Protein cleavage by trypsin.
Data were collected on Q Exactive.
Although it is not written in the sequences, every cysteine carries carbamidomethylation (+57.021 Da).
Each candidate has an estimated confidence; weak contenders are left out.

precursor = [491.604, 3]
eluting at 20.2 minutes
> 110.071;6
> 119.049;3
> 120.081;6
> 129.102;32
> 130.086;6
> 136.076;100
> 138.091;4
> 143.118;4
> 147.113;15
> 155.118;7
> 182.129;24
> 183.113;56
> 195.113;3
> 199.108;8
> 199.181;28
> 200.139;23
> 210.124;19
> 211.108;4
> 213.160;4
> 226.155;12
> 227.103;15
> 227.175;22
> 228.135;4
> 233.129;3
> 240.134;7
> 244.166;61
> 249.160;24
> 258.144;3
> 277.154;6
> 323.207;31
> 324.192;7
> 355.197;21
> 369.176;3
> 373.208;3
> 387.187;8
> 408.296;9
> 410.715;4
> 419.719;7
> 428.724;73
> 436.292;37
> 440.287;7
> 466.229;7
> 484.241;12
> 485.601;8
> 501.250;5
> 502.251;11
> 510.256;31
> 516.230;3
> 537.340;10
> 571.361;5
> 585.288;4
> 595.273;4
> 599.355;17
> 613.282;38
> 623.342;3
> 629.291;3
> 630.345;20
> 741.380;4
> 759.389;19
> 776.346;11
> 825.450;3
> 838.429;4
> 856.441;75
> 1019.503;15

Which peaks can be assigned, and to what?
ion	m/z
y1 +K	147.113
y2 +P	244.166
y3 +E	373.208
y4 +E	502.251
y5 +K	630.345
y6 +E	759.389
y7 +P	856.441
y7++	428.724
y8 +Y	1019.503
y8++	510.256
y10++ +LL	623.342
b2 +QV	228.135
y1-H2O	129.102
y1-NH3	130.086
y2-H2O	226.155
y3-H2O	355.197
y4-H2O	484.241
y6-H2O	741.380
y7-H2O	838.429
y7-H2O++	419.719
y8-H2O++	501.250
b2-H2O	210.124
b2-NH3	211.108
b3-H2O	323.207
b3-NH3	324.192
b4-H2O	436.292
b5-H2O	599.355
b7-H2O	825.450
a2	200.139
precursor-H2O+++	485.601
int PE-CO	199.108
int LL-CO	199.181
int VL	213.160
int PE	227.103
int LL	227.175
int EK-H2O	240.134
int LY-CO	249.160
int EK	258.144
int LY	277.154
int EKE-H2O	369.176
int EKE	387.187
int EKEE	516.230
int PEKEE	613.282
imm Y	136.076

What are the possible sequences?
1. QVLLYPEKEEPK (0.99)